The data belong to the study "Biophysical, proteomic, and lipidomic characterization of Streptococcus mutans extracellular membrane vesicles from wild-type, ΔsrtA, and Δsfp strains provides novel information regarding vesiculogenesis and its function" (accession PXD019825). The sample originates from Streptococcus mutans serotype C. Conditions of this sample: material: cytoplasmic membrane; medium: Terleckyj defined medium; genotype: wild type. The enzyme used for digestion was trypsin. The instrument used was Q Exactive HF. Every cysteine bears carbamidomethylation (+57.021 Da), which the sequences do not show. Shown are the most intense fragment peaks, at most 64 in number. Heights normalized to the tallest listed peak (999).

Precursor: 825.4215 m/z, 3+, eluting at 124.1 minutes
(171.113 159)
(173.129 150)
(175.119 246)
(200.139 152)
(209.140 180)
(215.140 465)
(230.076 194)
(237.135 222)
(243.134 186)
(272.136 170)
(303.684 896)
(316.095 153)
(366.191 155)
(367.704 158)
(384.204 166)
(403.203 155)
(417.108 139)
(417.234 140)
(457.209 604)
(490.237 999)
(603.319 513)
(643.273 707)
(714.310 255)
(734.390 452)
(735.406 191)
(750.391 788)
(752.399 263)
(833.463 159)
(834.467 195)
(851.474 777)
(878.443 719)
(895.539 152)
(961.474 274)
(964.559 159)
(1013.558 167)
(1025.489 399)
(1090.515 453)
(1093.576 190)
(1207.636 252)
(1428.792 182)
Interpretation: HVFPGLTVLENLEM[Oxidation]GAFLSNNR (confident)
Modifications: oxidation on M14
Elemental formula: C110H172N30O33S
Error: +0.1 ppm
Explained intensity: 61%
Bonds covered: 13 of 21
Taxon: Streptococcus mutans
Observed mass: 2473.243 Da
Order not shown by the fragments: H1-V2, P4-T7, E10-N11, L12-E13, G15-A16
Explained peaks:
y1: 175.12
y3: 403.20
y4: 490.24
y5: 603.32
y6: 750.39
y8: 878.44
y9: 1025.49
b2: 237.14
b3: 384.20
b7: 752.40
b8: 851.47
b9: 964.56
b11: 1207.64
y2-NH3: 272.14
b3-H2O: 366.19
b7-H2O: 734.39
b7-H2O^2+: 367.70
b8-H2O: 833.46
b8-H2O^2+: 417.23
a2: 209.14
internal-GL: 171.11
internal-LT: 215.14
internal-LE: 243.13